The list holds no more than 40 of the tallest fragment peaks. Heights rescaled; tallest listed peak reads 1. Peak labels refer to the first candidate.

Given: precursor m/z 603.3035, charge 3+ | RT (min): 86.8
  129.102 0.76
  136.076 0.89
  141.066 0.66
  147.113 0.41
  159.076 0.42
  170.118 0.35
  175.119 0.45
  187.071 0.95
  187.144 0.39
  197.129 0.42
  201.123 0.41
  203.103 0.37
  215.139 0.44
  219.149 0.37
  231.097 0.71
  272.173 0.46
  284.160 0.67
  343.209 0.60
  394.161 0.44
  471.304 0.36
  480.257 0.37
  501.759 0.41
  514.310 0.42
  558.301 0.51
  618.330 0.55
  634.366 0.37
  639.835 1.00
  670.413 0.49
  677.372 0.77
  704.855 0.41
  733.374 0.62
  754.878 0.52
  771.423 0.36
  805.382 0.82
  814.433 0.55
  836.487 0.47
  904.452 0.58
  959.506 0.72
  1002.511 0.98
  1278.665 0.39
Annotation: 175.119 y(1) +R; 272.173 y(2) +P; 343.209 y(3) +A; 514.310 y(4) +K(carb); 677.372 y(5) +Y; 814.433 y(6) +H; 1002.511 y(8) +ST; 501.759 y(8)²⁺; 558.301 y(9)²⁺ +L; 1278.665 y(10) +Y; 639.835 y(10)²⁺; 754.878 y(12)²⁺ +TE; 187.071 b(2) +AD; 159.076 a(2); 904.452 precursor²⁺; 187.144 int LT-CO; 197.129 int LT-H2O; 201.123 int LS; 203.103 int TE-CO; 215.139 int LT; 231.097 int TE; 394.161 int TEY; 136.076 imm. Y
Best candidate: ADLTEYLSTHYK(carb)APR, fairly confident
PTMs: carbamylation on K12 | Molecular formula: C80H122N22O26 | Monoisotopic mass: 1806.8901 Da | Precursor error: -0.8 ppm | Share of listed intensity explained: 60% | Backbone bonds with an ion: 11 of 14 | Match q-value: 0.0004 | Protein's organism: Homo sapiens | Measured neutral mass: 1806.889 Da | Order not fixed by the main ion series: A1-D2, T4-E5, S8-T9

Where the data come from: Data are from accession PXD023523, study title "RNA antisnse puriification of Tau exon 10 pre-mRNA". The specimen is from Homo sapiens. The sample: strain: SH-SY5Y; material: cells; genotype: stably expressing Tau minigene; treatment: Tau minigene pre-mRNA probe pull-down; extract: RNA antisense purification after UV crosslinking. Proteins were digested with trypsin. Acquisition details: instrument Q Exactive HF, fragmentation HCD.